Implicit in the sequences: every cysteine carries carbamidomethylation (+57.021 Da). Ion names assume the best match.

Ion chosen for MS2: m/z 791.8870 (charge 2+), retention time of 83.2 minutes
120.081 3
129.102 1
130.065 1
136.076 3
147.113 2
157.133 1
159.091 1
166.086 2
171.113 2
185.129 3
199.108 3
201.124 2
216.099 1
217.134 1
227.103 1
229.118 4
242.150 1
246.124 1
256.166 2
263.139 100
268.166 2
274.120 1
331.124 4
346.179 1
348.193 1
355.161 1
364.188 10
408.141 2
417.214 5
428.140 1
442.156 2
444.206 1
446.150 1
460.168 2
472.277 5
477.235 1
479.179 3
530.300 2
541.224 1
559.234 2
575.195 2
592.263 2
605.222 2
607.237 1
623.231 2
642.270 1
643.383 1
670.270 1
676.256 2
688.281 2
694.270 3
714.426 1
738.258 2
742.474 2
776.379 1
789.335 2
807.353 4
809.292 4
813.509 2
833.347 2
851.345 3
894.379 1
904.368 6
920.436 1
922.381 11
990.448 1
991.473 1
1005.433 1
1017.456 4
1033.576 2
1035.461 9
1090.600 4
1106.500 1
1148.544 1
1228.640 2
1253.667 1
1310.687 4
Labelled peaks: 166.086 (y1), 263.139 (y2), 364.188 (y3), 229.118 (b2), 444.206 (b5), 559.234 (b6), 688.281 (b7), 851.345 (b8), 922.381 (b9), 1035.461 (b10), 1148.544 (b11), 346.179 (y3-H2O), 417.214 (y4-H2O), 530.300 (y5-H2O), 643.383 (y6-H2O), 714.426 (y7-H2O), 355.161 (b4-H2O), 541.224 (b6-H2O), 670.270 (b7-H2O), 904.368 (b9-H2O), 1017.456 (b10-H2O), 201.124 (a2), 894.379 (a9), 157.133 (AL-CO internal), 171.113 (TP-CO internal), 185.129 (AL internal), 199.108 (TP internal), 216.099 (SGA internal), 331.124 (DSGA internal), 348.193 (YAL internal), 408.141 (DEY internal), 477.235 (EYAL internal), 479.179 (ADEY internal), 120.081 (immonium F), 136.076 (immonium Y)
Assignment: LDSGADEYALLATPF - confident
Modified residues: none; Molecular formula: C72H107N15O25; Theoretical neutral mass: 1581.7563 Da; Precursor mass error: +2.0 ppm; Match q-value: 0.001; Source protein: TonB-dependent receptor (PBR_0283, D8DV04); Species: Segatella baroniae; Specificity: one end was not made by the enzyme; Residues the ladder does not order: L1-D2, S3-A5

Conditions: This one is from Segatella baroniae B14. Sample conditions: strain: B14; material: cells; medium: M2-B. Digest: trypsin. Fragment spectra were generated by HCD and measured on Q Exactive HF.